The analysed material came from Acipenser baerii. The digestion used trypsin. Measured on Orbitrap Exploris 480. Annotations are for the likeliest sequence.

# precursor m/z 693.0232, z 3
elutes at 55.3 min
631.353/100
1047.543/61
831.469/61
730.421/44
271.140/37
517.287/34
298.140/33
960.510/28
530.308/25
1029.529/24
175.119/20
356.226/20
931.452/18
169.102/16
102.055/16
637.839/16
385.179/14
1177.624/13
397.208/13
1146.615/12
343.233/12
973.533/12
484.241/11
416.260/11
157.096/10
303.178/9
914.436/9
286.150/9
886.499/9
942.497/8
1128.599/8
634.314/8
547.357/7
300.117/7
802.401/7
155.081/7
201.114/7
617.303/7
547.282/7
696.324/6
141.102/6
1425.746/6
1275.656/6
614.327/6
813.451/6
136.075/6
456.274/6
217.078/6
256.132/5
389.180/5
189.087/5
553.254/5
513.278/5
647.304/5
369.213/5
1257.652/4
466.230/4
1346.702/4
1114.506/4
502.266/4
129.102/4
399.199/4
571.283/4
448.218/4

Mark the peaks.
175.12,y1 +R
303.18,y2 +Q
416.26,y3 +I
530.31,y4 +N
631.35,y5 +T
730.42,y6 +V
831.47,y7 +T
960.51,y8 +E
1047.54,y9 +S
1146.62,y10 +V
1275.66,y11 +E
1346.70,y12 +A
157.10,b2 +VG
271.14,b3 +N
547.28,b5 +IY
634.31,b6 +S
802.40,b8 +PA
931.45,b9 +E
286.15,y2-NH3
513.28,y4-NH3
614.33,y5-NH3
813.45,y7-H2O
942.50,y8-H2O
1029.53,y9-H2O
1128.60,y10-H2O
1257.65,y11-H2O
1425.75,y13-H2O
129.10,a2
298.14,internal PAE
397.21,internal PAEV
448.22,internal GNIY
484.24,internal PAEVS
102.06,Imm-E
136.08,Imm-Y

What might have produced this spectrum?
VGNIYSPAEVSETVTNIQR [0.99]

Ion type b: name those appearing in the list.
b2, b3, b5, b6, b8 and b9.

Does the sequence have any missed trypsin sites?
None.

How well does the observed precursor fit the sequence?
The theoretical value, m/z 693.0235, yields a relative error of -0.5 ppm.

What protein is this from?
Vitellogenin (EOD39_12989, A0A662YPP2, Acipenser ruthenus), residues 112 to 130.